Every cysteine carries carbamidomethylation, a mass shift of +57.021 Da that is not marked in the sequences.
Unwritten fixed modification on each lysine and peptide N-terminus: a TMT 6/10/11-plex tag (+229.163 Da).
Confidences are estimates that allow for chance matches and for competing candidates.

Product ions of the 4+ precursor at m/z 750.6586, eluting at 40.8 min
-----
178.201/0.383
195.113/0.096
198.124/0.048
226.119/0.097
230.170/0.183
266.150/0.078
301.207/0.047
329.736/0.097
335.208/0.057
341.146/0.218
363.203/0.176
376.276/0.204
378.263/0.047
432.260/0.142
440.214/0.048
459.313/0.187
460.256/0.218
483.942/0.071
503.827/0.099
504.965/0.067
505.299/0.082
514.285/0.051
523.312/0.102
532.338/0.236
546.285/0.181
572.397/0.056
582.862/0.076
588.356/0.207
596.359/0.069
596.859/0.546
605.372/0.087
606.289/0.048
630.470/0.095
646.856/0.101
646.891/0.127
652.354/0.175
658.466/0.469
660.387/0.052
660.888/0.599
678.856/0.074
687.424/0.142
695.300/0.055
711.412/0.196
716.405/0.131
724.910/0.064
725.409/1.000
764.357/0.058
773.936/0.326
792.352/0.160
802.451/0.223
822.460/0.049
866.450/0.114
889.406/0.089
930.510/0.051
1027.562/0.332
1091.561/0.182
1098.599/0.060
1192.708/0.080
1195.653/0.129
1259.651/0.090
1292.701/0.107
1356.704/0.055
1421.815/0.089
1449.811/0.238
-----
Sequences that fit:
#1 AKPPPGGEQEPPPPAPQDVEM[+15.9949]K	0.99
Elemental formula: C125[13C]12H218N29[15N]3O40S; Calculated mass: 2998.6042 Da; Precursor mass error: +0.3 ppm; Intensity explained: 82%; Bond coverage: 16 of 21; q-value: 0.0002; From protein: 26S proteasome non-ATPase regulatory subunit 3 (Psmd3, P14685); Location: 15-36; Order taken from the database: P4-G6, P14-A15, P16-Q17, D18-V19
Fragment annotation: 195.113 = internal PP, 198.124 = internal PQ-CO, 226.119 = internal PQ, 230.170 = whole tag, 266.150 = internal PPA, 301.207 = b1, 329.736 = b2++, 341.146 = internal PQD, 363.203 = internal PPPA, 376.276 = y1, 378.263 = b3++, 440.214 = internal PQDV, 459.313 = y2-CH4SO, 460.256 = internal PPPPA, 503.827 = b6++, 505.299 = y2-H2O, 514.285 = y7-CH4SO++, 523.312 = y2, 532.338 = b7++, 546.285 = y7++, 588.356 = y3-CH4SO, 596.859 = b8++, 606.289 = internal PPAPQD, 630.470 = a2, 646.856 = y10-CH4SO++, 652.354 = y3, 658.466 = b2, 660.888 = b9++, 678.856 = y10++, 687.424 = y4-CH4SO, 716.405 = b10-H2O++, 725.409 = b10++, 773.936 = b11++, 802.451 = y5-CH4SO, 822.460 = b12++, 866.450 = y5, 930.510 = y6-CH4SO, 1027.562 = y7-CH4SO, 1091.561 = y7, 1098.599 = y8-CH4SO, 1192.708 = b8, 1195.653 = y9-CH4SO, 1259.651 = y9, 1292.701 = y10-CH4SO, 1356.704 = y10, 1421.815 = a10, 1449.811 = b10

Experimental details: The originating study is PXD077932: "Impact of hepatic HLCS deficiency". The biological source of the sample is Mus musculus. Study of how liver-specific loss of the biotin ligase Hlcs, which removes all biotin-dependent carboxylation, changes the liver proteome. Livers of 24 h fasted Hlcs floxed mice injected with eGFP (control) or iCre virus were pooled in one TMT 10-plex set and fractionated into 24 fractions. Conditions of this sample: run type: fraction series; material: liver; genotype: Hlcs floxed; time: 24 h fasted; tmt mix: eGFP-injected control and iCre-injected Hlcs liver knockout; fraction: 13. The enzyme used for digestion was trypsin. Data were collected with HCD fragmentation on Orbitrap Fusion Lumos.